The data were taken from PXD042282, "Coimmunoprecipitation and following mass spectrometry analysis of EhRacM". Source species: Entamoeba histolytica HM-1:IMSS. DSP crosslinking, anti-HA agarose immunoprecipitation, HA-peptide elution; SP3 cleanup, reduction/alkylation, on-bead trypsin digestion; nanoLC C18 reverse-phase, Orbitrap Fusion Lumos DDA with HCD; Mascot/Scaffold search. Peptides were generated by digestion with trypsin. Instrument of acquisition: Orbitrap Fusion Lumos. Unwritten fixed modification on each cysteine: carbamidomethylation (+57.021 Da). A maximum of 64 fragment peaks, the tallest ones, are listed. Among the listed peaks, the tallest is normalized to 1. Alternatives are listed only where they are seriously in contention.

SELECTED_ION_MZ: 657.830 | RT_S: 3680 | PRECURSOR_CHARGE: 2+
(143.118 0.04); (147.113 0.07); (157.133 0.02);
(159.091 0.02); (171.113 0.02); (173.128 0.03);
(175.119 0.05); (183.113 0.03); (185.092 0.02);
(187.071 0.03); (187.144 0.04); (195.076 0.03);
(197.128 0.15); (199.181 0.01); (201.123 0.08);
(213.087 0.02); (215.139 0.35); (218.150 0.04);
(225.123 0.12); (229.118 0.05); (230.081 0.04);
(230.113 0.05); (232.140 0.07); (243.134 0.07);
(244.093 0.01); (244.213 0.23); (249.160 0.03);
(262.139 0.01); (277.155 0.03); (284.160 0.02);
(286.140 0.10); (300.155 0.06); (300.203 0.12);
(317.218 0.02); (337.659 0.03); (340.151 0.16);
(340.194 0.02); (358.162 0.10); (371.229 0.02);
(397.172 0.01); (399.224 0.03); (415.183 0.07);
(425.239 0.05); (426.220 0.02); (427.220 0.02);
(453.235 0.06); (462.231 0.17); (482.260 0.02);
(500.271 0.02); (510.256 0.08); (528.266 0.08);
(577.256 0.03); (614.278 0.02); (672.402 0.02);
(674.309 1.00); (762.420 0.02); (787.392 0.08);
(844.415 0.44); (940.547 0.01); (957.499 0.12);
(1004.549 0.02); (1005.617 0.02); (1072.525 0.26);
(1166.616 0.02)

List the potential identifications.
1. EIDLGIPDTEGR | high

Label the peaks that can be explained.
175.12 (y1) | 232.14 (y2) | 462.23 (y4) | 577.26 (y5) | 674.31 (y6) | 337.66 (y6^2) | 787.39 (y7) | 844.42 (y8) | 957.50 (y9) | 1072.53 (y10) | 243.13 (b2) | 358.16 (b3) | 528.27 (b5) | 225.12 (b2-H2O) | 340.15 (b3-H2O) | 453.24 (b4-H2O) | 510.26 (b5-H2O) | 215.14 (a2) | 500.27 (a5) | 143.12 (internal-LG-CO) | 171.11 (internal-LG) | 185.09 (internal-PD-CO) | 187.07 (internal-EG) | 201.12 (internal-ID-CO) | 213.09 (internal-PD) | 229.12 (internal-ID) | 286.14 (internal-DLG) | 399.22 (internal-IDLG) | 427.22 (internal-IPDT)